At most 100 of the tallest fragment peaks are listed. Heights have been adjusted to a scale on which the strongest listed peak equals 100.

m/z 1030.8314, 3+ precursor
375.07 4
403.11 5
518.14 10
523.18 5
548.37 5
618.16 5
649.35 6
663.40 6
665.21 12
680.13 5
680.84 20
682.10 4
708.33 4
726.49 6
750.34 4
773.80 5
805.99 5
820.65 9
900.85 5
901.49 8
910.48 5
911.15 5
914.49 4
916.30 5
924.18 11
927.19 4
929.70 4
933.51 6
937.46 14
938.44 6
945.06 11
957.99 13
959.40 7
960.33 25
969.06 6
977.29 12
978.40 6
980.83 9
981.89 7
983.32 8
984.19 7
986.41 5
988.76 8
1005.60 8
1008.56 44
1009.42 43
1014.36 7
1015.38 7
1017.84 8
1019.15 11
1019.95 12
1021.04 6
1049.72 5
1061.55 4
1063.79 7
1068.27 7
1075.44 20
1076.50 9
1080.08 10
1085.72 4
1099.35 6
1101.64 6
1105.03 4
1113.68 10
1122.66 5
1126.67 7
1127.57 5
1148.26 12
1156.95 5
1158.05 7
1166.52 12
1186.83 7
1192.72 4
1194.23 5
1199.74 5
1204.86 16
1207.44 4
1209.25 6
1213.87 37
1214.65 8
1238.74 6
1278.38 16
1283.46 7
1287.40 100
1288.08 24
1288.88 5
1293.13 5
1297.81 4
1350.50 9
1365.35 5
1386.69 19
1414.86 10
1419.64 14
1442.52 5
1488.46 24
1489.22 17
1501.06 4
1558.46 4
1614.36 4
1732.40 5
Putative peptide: (+229.16)-NFDGYRS(+79.97)PLPTNESQPLSLFPTGFP
Confidence in the match: 0.50
Competing matches: (+229.16)-NFDGY(+79.97)RSPLPTNESQPLSLFPTGFP (0.25); (+229.16)-NFDGYRSPLPTNES(+79.97)QPLSLFPTGFP (0.15); (+229.16)-NFDGYRSPLPT(+79.97)NESQPLSLFPTGFP (0.10)
Protein's organism: Homo sapiens
Identified fragments under the best match: y5 (518.14); y6 (665.21); y10 (1075.44); y13 (1419.64); b4 (663.40); b13++ (900.85); b15++ (1008.56); b17++ (1113.68); b18++ (1156.95); b19++ (1213.87); b20++ (1287.40); b23++ (1414.86); b24++ (1488.46); y4-H2O (403.11); y9-H2O (960.33); y22-H3PO4++ (1194.23); b15-H3PO4++ (959.40); b20-H2O++ or b20-NH3++ (1278.38); y10 isotope (1076.50)

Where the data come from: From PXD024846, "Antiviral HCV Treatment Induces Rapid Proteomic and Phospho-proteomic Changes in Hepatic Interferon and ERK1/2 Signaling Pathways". Species of origin: Homo sapiens. Sample conditions: material: liver biopsy; clinical group: chronic hepatitis C virus infection; treatment: before and after direct-acting antiviral therapy mixed in TMT plex. The mass spectrometer used for acquisition was Orbitrap Fusion. Fragment masses are of low resolution, good to about 0.5 m/z.